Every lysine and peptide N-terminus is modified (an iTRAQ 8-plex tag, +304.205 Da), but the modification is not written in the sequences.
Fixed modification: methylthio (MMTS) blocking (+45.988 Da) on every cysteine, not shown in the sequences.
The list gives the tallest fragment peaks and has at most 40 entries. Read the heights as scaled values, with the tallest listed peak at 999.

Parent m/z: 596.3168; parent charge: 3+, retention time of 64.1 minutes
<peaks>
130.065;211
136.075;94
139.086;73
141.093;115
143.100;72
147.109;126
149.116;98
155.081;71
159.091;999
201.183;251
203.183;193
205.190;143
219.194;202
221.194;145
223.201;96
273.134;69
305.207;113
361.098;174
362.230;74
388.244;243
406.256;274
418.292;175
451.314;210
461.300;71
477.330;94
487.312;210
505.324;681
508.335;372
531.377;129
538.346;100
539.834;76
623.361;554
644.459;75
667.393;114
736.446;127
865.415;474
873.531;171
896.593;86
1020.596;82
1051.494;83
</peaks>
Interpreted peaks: y1 at 451.314 | y2 at 508.335 | y3 at 623.361 | y4 at 736.446 | b1 at 406.256 | b2 at 505.324 | b5 at 865.415 | b6 at 1051.494 | b2-H2O at 487.312 | a2 at 477.330 | internal PCN at 361.098 | imm. W at 159.091 | tag ion at 305.207
Matches:
1) TVPCNWLDGK [0.99]
Modified residues: only the fixed ones | Chemical formula: C65[13C]14H127N19[15N]2O21S2 | Calculated monoisotopic mass: 1785.9367 Da | Precursor mass error: -4.6 ppm | Share of listed intensity explained: 57% | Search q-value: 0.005 | Specificity: one end was not made by the enzyme | Stretches of unproven order: P3-N5

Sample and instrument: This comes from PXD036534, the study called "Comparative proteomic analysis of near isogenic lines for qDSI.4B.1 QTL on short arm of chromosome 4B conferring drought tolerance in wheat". Organism(s): Triticum aestivum. Near-isogenic wheat lines differing at the drought tolerance QTL qDSI.4B.1 on chromosome 4BS (tolerant versus susceptible isolines) were grown under well-watered or drought stress conditions, and flag leaves were sampled 7 days after anthesis. Leaf proteomes were compared by iTRAQ 8-plex labelling to find proteins behind the tolerance, with three biological replicates. The sample: strain: near-isogenic line pair qDSI.4B.1-8; material: flag leaf; time: 7 days after anthesis; fraction: 8. Proteolysis: trypsin. Data acquired on Q Exactive HF.